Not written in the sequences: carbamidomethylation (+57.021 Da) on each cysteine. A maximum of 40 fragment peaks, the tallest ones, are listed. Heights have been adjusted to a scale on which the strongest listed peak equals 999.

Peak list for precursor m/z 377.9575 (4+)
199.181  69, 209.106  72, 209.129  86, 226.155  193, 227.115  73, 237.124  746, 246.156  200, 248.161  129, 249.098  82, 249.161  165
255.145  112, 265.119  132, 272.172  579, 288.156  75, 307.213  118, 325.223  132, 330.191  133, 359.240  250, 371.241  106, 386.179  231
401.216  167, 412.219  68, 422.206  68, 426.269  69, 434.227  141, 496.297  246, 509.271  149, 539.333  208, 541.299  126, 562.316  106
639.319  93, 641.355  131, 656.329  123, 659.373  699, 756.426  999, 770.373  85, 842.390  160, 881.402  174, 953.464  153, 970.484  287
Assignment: KPALGNHHDPAVPR
How sure: 90%
Could also be: none
Molecular formula: C66H105N23O18
Calculated mass: 1507.8008 Da
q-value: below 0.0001
Precursor neutral mass: 1507.801 Da
Identified fragments: 272.172 = y2 +PR | 371.241 = y3 +V | 539.333 = y5 +PA | 226.155 = b2 +KP | 970.484 = b9 | 255.145 = y2-NH3 | 209.129 = b2-NH3 | 953.464 = b9-NH3

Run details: The sample derives from Homo sapiens. The sample: strain: SupT1; material: whole-cell lysate; dataset: whole-cell proteome. Cleavage enzyme: trypsin. Data acquired on Q Exactive. Peaks come from MaxQuant's processed lists, in which most multiply charged fragments are given as 1+.